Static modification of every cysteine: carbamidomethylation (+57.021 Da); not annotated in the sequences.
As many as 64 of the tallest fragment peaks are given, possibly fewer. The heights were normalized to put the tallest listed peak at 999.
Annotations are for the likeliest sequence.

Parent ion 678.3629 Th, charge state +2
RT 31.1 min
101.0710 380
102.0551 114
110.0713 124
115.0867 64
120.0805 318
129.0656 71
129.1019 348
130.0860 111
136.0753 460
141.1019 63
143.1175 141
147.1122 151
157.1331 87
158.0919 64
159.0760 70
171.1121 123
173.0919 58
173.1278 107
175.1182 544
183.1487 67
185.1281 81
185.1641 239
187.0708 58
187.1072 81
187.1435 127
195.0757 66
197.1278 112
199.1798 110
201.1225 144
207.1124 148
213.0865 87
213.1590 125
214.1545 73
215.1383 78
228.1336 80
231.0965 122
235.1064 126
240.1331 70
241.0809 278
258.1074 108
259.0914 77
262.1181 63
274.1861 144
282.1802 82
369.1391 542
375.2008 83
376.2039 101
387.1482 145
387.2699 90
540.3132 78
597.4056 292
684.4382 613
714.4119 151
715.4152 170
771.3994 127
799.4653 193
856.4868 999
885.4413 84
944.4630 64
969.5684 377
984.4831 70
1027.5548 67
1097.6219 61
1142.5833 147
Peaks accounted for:
ion	m/z
y8	856.4868
y6	684.4382
y1	175.1182
b3-H2O	369.1391
imm Q	101.0710
y9	969.5684
y5	597.4056
b2-H2O	241.0809
internal IV-CO	185.1641
y7	799.4653
b3	387.1482
y2	274.1861
internal LG-CO	143.1175
internal IV	213.1590
internal LG	171.1121
a2	231.0965
a1	102.0551
internal EQ	258.1074
y3	387.2699
y10-H2O++	540.3132
b2	259.0914
y1-NH3	158.0919
y10	1097.6219
Peptide: EEQLGDSPIIVR, 99%
Chemical formula: C58H98N16O21; Monoisotopic mass: 1354.7092 Da; Precursor mass error: +1.5 ppm; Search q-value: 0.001; Precursor neutral mass: 1354.711 Da; Order not fixed by the main ion series: P8-I9

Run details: Experimental condition: organism: Homo sapiens; material: ancient dental calculus; protein fraction: insoluble (GuHCl). Protein cleavage by trypsin.